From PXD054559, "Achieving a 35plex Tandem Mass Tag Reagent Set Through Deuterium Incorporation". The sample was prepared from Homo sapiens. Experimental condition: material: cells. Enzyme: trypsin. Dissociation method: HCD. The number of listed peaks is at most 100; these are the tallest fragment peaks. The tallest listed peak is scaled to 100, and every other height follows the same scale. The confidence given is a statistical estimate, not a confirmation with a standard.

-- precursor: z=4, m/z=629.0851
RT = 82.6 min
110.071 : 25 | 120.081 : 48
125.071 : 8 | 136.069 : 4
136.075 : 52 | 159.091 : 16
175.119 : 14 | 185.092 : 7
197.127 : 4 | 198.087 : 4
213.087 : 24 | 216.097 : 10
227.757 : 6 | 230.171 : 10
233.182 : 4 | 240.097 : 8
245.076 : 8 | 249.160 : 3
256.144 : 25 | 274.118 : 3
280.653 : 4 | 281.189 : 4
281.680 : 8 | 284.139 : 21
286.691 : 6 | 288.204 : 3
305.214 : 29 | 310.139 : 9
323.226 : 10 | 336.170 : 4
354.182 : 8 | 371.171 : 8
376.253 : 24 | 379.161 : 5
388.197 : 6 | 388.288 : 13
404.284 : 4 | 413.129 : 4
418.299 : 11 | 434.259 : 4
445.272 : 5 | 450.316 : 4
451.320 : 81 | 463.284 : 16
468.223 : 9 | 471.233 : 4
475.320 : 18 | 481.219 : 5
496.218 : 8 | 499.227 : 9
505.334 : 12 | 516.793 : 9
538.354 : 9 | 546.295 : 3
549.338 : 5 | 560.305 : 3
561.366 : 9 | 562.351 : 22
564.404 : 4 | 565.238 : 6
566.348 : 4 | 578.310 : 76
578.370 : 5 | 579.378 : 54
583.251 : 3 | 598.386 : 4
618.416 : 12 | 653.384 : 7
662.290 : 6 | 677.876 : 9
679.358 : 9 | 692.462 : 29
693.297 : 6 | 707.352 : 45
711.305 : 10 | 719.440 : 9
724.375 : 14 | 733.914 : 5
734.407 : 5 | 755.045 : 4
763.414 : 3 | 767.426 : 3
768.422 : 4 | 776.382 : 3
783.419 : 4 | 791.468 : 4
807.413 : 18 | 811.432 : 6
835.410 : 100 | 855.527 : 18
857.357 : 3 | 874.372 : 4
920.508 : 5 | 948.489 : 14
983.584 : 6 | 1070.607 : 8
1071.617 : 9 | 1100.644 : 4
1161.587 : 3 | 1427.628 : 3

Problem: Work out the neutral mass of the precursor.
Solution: Multiplying (m/z − 1.00728) by 4 gives a neutral mass of 2512.311 Da.

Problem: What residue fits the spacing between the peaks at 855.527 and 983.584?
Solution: gap=128.057; residue=glutamine (Q); residue mass=128.059

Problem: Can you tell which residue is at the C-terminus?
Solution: Lysine (K).

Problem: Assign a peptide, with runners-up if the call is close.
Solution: [TMTpro]-ASDEQIPDPWSQYLQK[TMTpro]
Posterior probability: 0.99

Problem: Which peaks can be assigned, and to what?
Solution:
  136.075 Y immonium
  159.091 W immonium
  185.092 int PD-CO
  198.087 int SQ-H2O
  213.087 int PD
  216.097 int SQ
  245.076 int DE
  256.144 int PW-CO
  274.118 int WS
  281.680 y2-NH3²⁺
  284.139 int PW
  305.214 intact tag
  310.139 int PDP
  371.171 int PWS
  376.253 b1
  379.161 int SQY
  445.272 b2-H2O
  451.320 y1
  463.284 b2
  496.218 int PDPW
  499.227 int PWSQ
  560.305 b3-H2O
  561.366 y2-H2O
  562.351 y2-NH3
  565.238 int WSQY
  578.310 b3
  579.378 y2
  583.251 int PDPWS
  662.290 int PWSQY
  679.358 a4
  692.462 y3
  707.352 b4
  711.305 int PDPWSQ
  783.419 y10²⁺
  807.413 a5
  835.410 b5
  855.527 y4
  948.489 b6
  983.584 y5
  1070.607 y6
  1071.617 y6 13C

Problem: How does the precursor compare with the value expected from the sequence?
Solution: With a calculated m/z of 629.0847, the error comes to +0.7 ppm.

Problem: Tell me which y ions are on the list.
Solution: y1, y2, y3, y4, y5, y6 and y10.